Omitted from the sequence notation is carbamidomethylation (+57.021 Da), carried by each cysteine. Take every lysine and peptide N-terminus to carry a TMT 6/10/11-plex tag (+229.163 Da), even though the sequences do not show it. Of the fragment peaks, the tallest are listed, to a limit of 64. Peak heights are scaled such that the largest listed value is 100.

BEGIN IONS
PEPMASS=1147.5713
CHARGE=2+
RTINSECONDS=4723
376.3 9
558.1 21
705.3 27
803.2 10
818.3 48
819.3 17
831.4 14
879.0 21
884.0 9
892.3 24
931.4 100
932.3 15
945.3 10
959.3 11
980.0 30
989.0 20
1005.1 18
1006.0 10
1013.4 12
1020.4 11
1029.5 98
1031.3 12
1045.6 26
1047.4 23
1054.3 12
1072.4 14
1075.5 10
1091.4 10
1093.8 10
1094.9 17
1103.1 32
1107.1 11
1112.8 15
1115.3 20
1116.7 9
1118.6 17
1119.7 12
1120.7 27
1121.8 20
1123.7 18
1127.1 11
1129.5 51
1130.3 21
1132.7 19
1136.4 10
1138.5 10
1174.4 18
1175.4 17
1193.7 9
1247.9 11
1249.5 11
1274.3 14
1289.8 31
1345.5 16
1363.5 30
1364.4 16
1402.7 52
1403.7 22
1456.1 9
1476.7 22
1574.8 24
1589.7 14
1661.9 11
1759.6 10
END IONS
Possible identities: {"QEAFLLNEDLGDSLDSVEA": "99%"}
Mods: only the fixed ones | Chemical formula: C96[13C]4H157N22[15N]O38 | Theoretical neutral mass: 2293.1164 Da | Matched intensity: 47% | Bond coverage: 10 of 18 | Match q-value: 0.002 | Taxon: Homo sapiens | Measured neutral mass: 2293.128 Da | Termini: one end was not made by the enzyme | Residues whose order the peaks leave open: Q1-A3, G11-D12, L14-A19
Labelled peaks:
ion	m/z
b6	931.4
b10	1402.7
b5	818.3
b9	1289.8
y13	1363.5
b4	705.3
y11	1120.7
b7	1045.6
y9	892.3
b12	1574.8
y14	1476.7
b10 isotope	1403.7
b3	558.1
y11 isotope	1121.8
b8	1174.4
b5 isotope	819.3
b8 isotope	1175.4
y13-H2O	1345.5
y13 isotope	1364.4
b6 isotope	932.3
y15	1589.7
b13	1661.9
y12	1249.5
prec-H2O++	1138.5

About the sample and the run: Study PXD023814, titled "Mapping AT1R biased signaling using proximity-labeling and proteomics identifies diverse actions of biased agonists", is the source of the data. Taxon: Homo sapiens. Sample conditions: material: cells (streptavidin-enriched proximity-labeled proteins); genotype: doxycycline-inducible AT1R-APEX overexpression; extract: biotin-streptavidin enrichment; method: TMT multiplexed labeling, Orbitrap. Proteins were proteolysed with trypsin. Fragment ions were generated by CID. MS2 resolution: low (0.5 m/z tolerance).